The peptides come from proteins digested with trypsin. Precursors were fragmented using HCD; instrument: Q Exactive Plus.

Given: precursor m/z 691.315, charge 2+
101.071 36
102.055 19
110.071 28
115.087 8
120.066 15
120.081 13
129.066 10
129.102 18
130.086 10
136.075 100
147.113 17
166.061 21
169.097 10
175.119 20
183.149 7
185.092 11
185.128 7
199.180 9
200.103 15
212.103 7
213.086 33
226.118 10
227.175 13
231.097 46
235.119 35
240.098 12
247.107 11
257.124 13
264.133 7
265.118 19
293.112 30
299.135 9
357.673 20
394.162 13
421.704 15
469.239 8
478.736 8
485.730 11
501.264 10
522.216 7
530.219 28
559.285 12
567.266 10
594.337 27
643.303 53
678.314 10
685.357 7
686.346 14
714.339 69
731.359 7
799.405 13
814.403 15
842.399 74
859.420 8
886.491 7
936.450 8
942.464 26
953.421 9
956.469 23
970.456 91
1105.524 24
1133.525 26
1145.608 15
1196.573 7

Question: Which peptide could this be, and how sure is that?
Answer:
1. DREELAQQYET | confident

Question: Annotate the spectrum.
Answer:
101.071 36 imm(Q)
102.055 19 y1-H2O
110.071 28 ?
115.087 8 ?
120.066 15 y1
120.081 13 ?
129.066 10 ?
129.102 18 ?
130.086 10 ?
136.075 100 imm(Y)
147.113 17 ?
166.061 21 ?
169.097 10 ?
175.119 20 ?
183.149 7 ?
185.092 11 ?
185.128 7 int LA
199.180 9 ?
200.103 15 int AQ
212.103 7 ?
213.086 33 ?
226.118 10 ?
227.175 13 ?
231.097 46 y2-H2O
235.119 35 ?
240.098 12 ?
247.107 11 ?
257.124 13 int QQ
264.133 7 ?
265.118 19 int YE-CO
293.112 30 int YE
299.135 9 ?
357.673 20 b6(2+)
394.162 13 y3-H2O
421.704 15 b7(2+)
469.239 8 ?
478.736 8 ?
485.730 11 b8(2+)
501.264 10 ?
522.216 7 y4-H2O
530.219 28 b4
559.285 12 ?
567.266 10 b9(2+)
594.337 27 ?
643.303 53 b5
678.314 10 ?
685.357 7 ?
686.346 14 a6
714.339 69 b6
731.359 7 ?
799.405 13 ?
814.403 15 a7
842.399 74 b7
859.420 8 ?
886.491 7 ?
936.450 8 ?
942.464 26 a8
953.421 9 b8-NH3
956.469 23 ?
970.456 91 b8
1105.524 24 a9
1133.525 26 b9
1145.608 15 ?
1196.573 7 ?

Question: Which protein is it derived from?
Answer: Synaptic vesicle glycoprotein 2A (Sv2a, Q9JIS5), residues 144 to 154.

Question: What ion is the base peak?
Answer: The ion at m/z 136.075 is imm(Y), corresponding to the immonium ion of tyrosine.